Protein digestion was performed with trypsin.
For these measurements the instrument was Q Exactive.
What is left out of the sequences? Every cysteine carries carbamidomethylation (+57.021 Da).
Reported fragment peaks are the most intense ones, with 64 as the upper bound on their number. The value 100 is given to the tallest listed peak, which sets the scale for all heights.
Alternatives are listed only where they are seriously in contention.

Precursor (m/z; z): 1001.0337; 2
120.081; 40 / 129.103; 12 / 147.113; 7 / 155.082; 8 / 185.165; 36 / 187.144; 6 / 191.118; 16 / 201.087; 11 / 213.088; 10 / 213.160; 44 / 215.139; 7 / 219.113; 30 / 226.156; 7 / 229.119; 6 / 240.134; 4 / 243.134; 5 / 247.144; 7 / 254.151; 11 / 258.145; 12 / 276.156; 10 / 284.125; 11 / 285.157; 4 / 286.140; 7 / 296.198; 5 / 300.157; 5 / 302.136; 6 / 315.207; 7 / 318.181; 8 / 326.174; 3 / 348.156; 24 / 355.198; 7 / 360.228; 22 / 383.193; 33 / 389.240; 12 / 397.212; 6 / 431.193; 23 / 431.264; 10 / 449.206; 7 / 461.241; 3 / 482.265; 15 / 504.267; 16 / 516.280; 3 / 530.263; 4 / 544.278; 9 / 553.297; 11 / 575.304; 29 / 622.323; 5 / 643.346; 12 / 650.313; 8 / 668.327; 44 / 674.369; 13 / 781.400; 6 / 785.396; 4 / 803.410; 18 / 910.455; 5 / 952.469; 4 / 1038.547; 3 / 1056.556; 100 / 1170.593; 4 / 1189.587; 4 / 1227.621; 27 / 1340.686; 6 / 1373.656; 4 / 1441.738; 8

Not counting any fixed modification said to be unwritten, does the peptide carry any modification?
Nope.

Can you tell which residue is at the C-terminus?
K, that is, lysine.

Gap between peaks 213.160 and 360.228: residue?
A gap of 147.068 fits phenylalanine (F), residue mass 147.068.

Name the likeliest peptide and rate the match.
LVFAETIGNPGVEVADIEK 99%

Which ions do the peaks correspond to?
120.08 -> imm(F), 129.10 -> y1-H2O, 147.11 -> y1, 155.08 -> internal PG, 185.17 -> a2, 187.14 -> internal TI-CO, 191.12 -> internal FA-CO, 201.09 -> internal AE, 213.16 -> b2, 215.14 -> internal TI, 219.11 -> internal FA, 229.12 -> internal VE, 243.13 -> internal IE, 247.14 -> internal VF, 254.15 -> internal PGV, 258.15 -> y2-H2O, 276.16 -> y2, 284.13 -> internal AET-H2O, 285.16 -> internal IGN, 286.14 -> internal GVE, 300.16 -> internal EVA, 302.14 -> internal AET, 318.18 -> internal VFA, 348.16 -> internal FAE, 360.23 -> b3, 383.19 -> internal PGVE, 389.24 -> y3, 431.26 -> b4, 449.21 -> internal FAET, 504.27 -> y4, 553.30 -> internal PGVEVA, 575.30 -> y5, 643.35 -> b6-H2O, 674.37 -> y6, 785.40 -> y7-H2O, 803.41 -> y7, 1038.55 -> y10-H2O, 1056.56 -> y10, 1170.59 -> y11, 1227.62 -> y12, 1340.69 -> y13, 1441.74 -> y14

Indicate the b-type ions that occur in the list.
b2, b3 and b4.